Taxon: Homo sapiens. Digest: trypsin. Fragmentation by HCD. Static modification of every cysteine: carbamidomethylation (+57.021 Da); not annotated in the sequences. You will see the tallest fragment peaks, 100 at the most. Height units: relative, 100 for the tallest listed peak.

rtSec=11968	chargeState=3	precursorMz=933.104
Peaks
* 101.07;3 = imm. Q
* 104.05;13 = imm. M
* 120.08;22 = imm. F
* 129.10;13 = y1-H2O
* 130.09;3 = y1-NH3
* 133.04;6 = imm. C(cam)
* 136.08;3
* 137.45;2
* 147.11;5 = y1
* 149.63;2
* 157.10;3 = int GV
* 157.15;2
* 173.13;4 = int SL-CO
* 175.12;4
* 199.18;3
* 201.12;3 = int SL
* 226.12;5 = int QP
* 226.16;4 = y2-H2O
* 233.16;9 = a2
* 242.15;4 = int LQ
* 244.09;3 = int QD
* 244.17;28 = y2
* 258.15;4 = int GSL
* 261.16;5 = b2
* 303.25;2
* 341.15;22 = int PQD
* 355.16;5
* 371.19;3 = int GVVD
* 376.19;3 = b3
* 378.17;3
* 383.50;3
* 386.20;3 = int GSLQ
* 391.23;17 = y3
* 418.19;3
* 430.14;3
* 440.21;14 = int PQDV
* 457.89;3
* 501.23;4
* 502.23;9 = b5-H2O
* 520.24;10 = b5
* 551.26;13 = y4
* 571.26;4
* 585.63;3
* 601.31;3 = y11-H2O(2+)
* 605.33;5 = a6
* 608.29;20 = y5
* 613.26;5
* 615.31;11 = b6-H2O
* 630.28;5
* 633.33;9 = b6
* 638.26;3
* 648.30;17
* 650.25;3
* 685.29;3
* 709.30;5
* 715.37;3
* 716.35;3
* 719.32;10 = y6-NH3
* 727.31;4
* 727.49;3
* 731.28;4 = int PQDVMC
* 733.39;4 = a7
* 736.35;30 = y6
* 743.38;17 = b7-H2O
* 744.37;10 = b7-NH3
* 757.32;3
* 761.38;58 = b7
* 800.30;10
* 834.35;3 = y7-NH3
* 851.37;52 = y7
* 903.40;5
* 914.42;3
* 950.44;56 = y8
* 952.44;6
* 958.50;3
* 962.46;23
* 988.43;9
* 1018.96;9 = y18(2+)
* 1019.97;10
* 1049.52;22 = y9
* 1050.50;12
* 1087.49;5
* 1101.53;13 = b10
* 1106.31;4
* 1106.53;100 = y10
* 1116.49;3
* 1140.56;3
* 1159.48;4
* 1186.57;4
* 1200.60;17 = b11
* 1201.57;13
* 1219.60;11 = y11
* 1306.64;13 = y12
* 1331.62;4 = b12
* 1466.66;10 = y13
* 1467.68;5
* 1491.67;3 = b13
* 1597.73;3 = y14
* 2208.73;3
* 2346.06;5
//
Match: IFDGSLQPQDVMCSIGVVDQGCFPK (firm)
Modifications: only the fixed ones | Share of listed intensity explained: 75% | Source protein: Rho GTPase-activating protein 29 (ARHGAP29, Q52LW3) | Position in protein: 885-909 | Protein's organism: Homo sapiens | Precursor neutral mass: 2796.290 Da | Order taken from the database: I1-F2, G4-S5, P8-D10